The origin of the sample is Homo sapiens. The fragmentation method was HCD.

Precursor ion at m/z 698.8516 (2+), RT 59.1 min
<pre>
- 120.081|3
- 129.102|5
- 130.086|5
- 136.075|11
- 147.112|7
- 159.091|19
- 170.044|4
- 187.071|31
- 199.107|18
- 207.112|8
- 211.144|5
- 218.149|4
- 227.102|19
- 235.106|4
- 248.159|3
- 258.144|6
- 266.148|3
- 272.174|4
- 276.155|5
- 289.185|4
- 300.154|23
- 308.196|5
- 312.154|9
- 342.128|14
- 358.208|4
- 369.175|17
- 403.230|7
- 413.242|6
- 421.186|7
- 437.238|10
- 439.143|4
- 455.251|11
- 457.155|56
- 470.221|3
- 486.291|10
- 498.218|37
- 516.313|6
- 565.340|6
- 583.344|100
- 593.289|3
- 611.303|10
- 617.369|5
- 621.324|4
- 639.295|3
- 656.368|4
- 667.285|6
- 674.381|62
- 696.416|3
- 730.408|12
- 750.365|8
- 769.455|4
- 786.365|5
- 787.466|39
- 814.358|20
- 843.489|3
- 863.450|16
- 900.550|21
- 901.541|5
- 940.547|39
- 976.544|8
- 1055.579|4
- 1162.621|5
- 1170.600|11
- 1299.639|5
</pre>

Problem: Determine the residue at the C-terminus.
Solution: Lysine, i.e. K.

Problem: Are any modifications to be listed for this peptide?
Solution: No, there is none to report.

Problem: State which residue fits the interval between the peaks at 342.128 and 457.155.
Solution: Spacing 115.027 -> aspartate (D), residue mass 115.027.

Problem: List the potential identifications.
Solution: PEDDPLFPPIEK
Certainty: confident, 99%
Runners-up: none found

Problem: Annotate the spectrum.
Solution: 120.081: F immonium, 129.102: y1-H2O, 130.086: y1-NH3, 147.112: y1, 199.107: a2, 211.144: internal PL, 227.102: b2, 258.144: y2-H2O, 276.155: y2, 308.196: internal PPI, 342.128: b3, 358.208: internal PLF, 413.242: y7-H2O++, 437.238: internal PPIE, 439.143: b4-H2O, 457.155: b4, 486.291: y4, 583.344: y5, 639.295: a6, 667.285: b6, 730.408: y6, 786.365: a7, 814.358: b7, 843.489: y7, 940.547: y8, 1055.579: y9, 1170.600: y10, 1299.639: y11

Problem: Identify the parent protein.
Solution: RNA cytosine C(5)-methyltransferase NSUN2 (NSUN2, Q08J23), residues 524 to 535.

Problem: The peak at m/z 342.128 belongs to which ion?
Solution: m/z 342.128 represents b3, namely the first 3 residues (PED), charge 1+.

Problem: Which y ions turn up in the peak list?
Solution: y1, y2, y4, y5, y6, y7, y8, y9, y10 and y11.

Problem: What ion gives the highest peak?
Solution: m/z: 583.344 | Ion: y5 | Description: the last 5 residues (PPIEK), charge 1+